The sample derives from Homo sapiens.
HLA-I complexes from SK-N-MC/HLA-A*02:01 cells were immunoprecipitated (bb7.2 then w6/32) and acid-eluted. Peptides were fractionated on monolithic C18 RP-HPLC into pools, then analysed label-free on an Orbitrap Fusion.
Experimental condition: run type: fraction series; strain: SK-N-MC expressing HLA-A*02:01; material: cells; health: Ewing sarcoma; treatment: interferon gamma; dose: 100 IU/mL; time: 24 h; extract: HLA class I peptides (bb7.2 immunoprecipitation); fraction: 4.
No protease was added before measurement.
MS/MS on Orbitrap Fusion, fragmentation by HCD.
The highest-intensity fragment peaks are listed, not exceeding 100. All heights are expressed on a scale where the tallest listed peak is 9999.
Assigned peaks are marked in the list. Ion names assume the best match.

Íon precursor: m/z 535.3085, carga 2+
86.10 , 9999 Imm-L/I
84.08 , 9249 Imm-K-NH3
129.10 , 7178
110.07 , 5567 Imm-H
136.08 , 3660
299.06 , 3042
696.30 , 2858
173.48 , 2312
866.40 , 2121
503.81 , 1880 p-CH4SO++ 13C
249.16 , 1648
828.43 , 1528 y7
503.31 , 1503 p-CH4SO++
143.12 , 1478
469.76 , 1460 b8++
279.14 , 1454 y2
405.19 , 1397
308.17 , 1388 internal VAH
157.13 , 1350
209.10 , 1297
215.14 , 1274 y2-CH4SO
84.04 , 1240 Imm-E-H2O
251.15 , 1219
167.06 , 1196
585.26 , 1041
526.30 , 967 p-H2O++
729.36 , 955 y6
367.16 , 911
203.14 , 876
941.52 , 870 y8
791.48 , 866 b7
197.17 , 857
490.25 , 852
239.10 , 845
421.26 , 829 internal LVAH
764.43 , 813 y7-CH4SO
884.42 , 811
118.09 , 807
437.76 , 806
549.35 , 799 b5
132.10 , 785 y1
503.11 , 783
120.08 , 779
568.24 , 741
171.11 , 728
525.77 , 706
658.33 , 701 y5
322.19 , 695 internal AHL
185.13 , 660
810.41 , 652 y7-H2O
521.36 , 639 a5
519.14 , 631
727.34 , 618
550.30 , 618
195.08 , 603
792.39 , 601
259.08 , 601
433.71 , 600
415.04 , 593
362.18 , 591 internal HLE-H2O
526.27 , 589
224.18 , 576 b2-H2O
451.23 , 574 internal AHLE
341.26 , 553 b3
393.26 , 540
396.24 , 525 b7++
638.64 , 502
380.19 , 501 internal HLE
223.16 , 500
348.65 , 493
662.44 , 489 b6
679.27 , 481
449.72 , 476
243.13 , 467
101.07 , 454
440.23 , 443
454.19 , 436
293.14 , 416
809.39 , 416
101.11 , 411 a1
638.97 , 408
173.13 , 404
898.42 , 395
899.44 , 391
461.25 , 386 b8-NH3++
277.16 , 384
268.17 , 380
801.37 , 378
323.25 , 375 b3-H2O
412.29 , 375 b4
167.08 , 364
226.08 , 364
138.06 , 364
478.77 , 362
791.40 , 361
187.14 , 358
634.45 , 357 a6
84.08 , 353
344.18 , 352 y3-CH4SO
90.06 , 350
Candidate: KLVAHLEM(ox)I, 0.99
Modified residues: oxidation on M8; Monoisotopic mass: 1068.6002 Da; Share of listed intensity explained: 47%; Source protein: Intermembrane lipid transfer protein VPS13D (VPS13D, Q5THJ4)